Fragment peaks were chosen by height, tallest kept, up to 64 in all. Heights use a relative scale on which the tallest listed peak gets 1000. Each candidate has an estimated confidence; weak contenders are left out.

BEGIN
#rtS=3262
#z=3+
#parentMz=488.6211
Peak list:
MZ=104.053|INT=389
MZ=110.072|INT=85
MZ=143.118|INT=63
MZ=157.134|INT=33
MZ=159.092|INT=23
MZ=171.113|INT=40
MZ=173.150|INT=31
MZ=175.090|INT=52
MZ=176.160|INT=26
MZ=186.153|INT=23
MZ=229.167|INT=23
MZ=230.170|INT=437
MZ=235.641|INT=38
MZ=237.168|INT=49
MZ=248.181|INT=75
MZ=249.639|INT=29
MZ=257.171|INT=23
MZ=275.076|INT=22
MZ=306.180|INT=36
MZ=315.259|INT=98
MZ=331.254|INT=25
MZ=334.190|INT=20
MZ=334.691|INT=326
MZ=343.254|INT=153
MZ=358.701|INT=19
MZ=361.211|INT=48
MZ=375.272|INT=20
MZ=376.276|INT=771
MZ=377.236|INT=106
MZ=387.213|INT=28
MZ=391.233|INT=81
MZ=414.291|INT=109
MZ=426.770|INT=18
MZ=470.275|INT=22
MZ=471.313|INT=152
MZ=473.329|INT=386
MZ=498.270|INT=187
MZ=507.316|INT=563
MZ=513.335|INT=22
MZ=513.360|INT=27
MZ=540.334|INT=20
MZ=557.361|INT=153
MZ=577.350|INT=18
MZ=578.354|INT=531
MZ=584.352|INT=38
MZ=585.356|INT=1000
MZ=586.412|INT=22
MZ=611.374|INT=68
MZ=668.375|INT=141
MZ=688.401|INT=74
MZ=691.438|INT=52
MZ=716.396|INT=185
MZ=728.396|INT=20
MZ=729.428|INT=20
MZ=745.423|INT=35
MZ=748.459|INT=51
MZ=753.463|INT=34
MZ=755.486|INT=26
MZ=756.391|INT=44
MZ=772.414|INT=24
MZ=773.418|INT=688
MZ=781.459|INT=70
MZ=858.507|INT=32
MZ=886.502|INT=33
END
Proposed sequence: [+229.1629]-IAGNMGLAMK[+229.1629]
Confidence: almost certain, 99%
PTMs: a TMT 6/10/11-plex tag on the N-terminus and a TMT 6/10/11-plex tag on K10; Theoretical neutral mass: 1462.8406 Da; Explained intensity: 70%; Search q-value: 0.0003; Neutral mass: 1462.841 Da
Fragment assignments:
ion	m/z
imm(M)	104.053
int(GL-CO)	143.118
int(GL)	171.113
tag ion	230.170
a1+	315.259
b1+	343.254
y1+	376.276
b2+	414.291
b3+	471.313
y2+	507.316
a4+	557.361
y3+	578.354
b4+	585.356
a5+	688.401
y4+	691.438
b5+	716.396
a6+	745.423
y5+	748.459
b6-NH3+	756.391
b6+	773.418
a7+	858.507
b7+	886.502

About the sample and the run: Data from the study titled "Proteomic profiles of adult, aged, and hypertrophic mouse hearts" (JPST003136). The sample analysed here came from Mus musculus. The study examines how protein isoform usage in the mouse heart changes with age and with isoproterenol-induced pathological hypertrophy, compared with the fetal gene program. Adult and aged mice of both sexes received saline or isoproterenol by osmotic pump for 7 or 14 days. Left ventricle proteomes were multiplexed with TMT 10-plex. Experimental condition: strain: C57BL/6J; material: heart left ventricle. Digestion was done with trypsin. Peptides were fragmented with HCD and the spectra were recorded on Q Exactive.